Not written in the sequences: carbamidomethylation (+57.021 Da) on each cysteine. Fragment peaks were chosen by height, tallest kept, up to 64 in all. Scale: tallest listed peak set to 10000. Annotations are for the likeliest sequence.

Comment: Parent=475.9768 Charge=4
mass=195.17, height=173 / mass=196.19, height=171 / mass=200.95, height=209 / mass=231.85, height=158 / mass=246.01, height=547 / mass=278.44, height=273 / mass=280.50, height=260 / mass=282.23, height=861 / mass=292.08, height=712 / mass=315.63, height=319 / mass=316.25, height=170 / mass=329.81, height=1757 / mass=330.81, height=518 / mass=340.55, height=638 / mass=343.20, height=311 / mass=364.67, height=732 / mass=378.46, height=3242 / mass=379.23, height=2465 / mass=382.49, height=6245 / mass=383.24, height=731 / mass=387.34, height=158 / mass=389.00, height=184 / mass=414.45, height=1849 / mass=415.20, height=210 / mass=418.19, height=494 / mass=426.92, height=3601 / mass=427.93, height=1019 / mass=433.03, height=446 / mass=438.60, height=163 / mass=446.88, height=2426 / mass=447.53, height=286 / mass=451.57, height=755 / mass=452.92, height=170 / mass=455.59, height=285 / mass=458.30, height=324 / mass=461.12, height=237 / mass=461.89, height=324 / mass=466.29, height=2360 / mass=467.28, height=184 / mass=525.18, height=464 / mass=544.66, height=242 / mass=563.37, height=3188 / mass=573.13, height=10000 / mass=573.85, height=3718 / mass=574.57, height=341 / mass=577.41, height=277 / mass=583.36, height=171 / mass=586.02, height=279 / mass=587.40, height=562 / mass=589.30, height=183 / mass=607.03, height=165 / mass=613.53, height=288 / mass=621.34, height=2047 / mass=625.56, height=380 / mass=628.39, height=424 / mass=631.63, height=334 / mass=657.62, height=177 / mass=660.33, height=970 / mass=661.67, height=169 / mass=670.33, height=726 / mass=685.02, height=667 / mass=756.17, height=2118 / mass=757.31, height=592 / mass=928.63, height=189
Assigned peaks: 466.29 = y(4) | 563.37 = y(5) +P | 282.23 = y(5) 2+ | 660.33 = y(6) +P | 685.02 = b(5) | 756.17 = b(6) +A | 621.34 = b(11) 2+ | 329.81 = b(6)-H3PO4 2+ | 378.46 = b(6) 2+ or b(7)-H3PO4 2+ | 426.92 = b(8)-H3PO4 2+ or b(7) 2+ | 573.13 = y(11) 2+ or b(10) 2+ | 467.28 = y(4) iso1
Sequence: RS(+79.97)PS(+79.97)PAPPPPPPPPPPR
Probability: 0.99
Also possible: n/a
Calculated mass: 1899.8798 Da
Mass error: -0.9 ppm
Bonds covered: 5 of 16
Protein: Serine/arginine repetitive matrix protein 1 (Srrm1, Q52KI8)
Protein's organism: Mus musculus
Order taken from the database: R1-P5, P14-R17

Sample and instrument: organism=Mus musculus. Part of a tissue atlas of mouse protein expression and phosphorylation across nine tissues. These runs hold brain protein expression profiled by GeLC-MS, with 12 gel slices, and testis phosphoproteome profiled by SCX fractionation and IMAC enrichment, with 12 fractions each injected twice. Experimental condition: run type: fraction series; material: testis; extract: phosphopeptides, SCX-IMAC enrichment; fraction: 7. Enzymatic digestion was performed using trypsin. Setup: LTQ Orbitrap, CID. The fragment scans are low resolution (about ±0.5 m/z).